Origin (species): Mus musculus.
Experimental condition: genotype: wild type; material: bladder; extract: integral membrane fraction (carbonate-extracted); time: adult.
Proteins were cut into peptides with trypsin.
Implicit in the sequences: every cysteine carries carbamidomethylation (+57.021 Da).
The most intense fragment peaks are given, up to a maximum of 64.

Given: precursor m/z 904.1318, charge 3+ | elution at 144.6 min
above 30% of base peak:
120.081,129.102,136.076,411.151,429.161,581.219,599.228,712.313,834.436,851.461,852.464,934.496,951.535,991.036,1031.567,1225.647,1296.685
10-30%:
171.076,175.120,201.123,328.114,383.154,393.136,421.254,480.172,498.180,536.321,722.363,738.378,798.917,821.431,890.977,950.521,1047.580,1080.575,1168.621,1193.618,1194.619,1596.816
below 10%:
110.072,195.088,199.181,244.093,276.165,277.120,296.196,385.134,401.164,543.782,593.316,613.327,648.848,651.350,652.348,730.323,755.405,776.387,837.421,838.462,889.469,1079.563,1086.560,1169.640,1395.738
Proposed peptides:
1. [Gln->pyro-Glu]-QDTTSTIISIASNVAGHPLVWDFVR: 99%
Calculated monoisotopic mass: 2709.3762 Da | Intensity explained: 61% | Bonds covered: 18 of 24 | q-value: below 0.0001 | Order not fixed by the main ion series: Q1-T3, S5-T6, P18-L19, W21-D22, F23-V24
Identified fragments:
immonium H	110.07
immonium F	120.08
y1	175.12
internal GH	195.09
internal IS	201.12
b3	328.11
a4	401.16
b4-H2O	411.15
y3	421.25
b4	429.16
b5-H2O	498.18
b6-H2O	599.23
y10²⁺	613.33
y11²⁺	648.85
b7-H2O	712.31
y5	722.36
b7	730.32
y13²⁺	755.41
y14²⁺	798.92
y6	821.43
y15²⁺	834.44
y16²⁺	890.98
y17²⁺	934.50
y18²⁺	991.04
y8	1031.57
y19²⁺	1047.58
y9	1168.62
y10	1225.65
y11	1296.69
y12	1395.74
y14	1596.82